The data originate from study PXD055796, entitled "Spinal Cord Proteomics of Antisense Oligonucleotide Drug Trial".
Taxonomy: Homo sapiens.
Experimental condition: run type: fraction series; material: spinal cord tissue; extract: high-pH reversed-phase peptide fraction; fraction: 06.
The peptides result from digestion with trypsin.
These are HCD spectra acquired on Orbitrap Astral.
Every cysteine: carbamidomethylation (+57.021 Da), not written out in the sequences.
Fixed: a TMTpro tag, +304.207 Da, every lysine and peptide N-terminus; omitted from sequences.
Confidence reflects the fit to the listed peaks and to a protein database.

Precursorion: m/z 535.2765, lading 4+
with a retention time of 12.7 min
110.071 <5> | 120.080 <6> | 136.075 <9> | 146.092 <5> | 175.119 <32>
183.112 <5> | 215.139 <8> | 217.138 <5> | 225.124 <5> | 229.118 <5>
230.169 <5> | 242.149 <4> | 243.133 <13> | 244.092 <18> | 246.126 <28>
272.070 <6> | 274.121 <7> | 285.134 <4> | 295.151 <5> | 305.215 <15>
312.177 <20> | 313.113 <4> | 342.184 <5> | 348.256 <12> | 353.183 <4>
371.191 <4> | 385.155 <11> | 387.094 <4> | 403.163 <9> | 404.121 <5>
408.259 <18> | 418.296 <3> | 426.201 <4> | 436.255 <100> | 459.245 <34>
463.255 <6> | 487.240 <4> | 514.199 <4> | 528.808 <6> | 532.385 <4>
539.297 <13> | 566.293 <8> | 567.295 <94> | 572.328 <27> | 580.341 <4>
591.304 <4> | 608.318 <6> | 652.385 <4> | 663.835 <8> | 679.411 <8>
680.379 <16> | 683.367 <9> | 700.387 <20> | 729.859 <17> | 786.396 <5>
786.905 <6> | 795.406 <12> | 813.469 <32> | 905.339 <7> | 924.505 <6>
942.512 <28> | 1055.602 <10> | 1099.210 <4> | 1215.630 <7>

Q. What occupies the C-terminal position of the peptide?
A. Arginine (R).

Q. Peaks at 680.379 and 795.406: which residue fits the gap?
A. That is a gap of 115.027, so it matches aspartate (D) (residue mass 115.027).

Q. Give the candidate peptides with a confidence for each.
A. MMLDQCLELQLFHR
Estimated confidence: 99%
Other candidates: none

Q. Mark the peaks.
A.
175.119: y1
312.177: y2
459.245: y3
572.328: y4
700.387: y5
813.469: y6
942.512: y7
1055.602: y8
1215.630: y9
608.318: y9++
729.859: y11++
786.396: y12++
436.255: b1
567.295: b2
680.379: b3
795.406: b4
295.151: y2-NH3
683.367: y5-NH3
342.184: y5-NH3++
924.505: y7-H2O
663.835: y10-NH3++
408.259: a1
539.297: a2
652.385: a3
215.139: internal LE-CO
225.124: internal LE-H2O
229.118: internal LD
242.149: internal LQ
243.133: internal LE
244.092: internal DQ
246.126: internal CL-CO
274.121: internal CL
285.134: internal FH
353.183: internal ELQ-H2O
371.191: internal ELQ
385.155: internal CLE-H2O
403.163: internal CLE
404.121: internal DQC
110.071: H immonium
120.080: F immonium
305.215: tag ion
786.905: y12++ 13C

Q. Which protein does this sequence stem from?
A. Spectrin alpha chain, non-erythrocytic 1 (SPTAN1, Q13813), residues 1439 to 1452.

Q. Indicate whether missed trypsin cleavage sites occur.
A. There are none.

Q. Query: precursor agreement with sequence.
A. That is an error of -1.8 ppm, since the calculated m/z is 535.2775.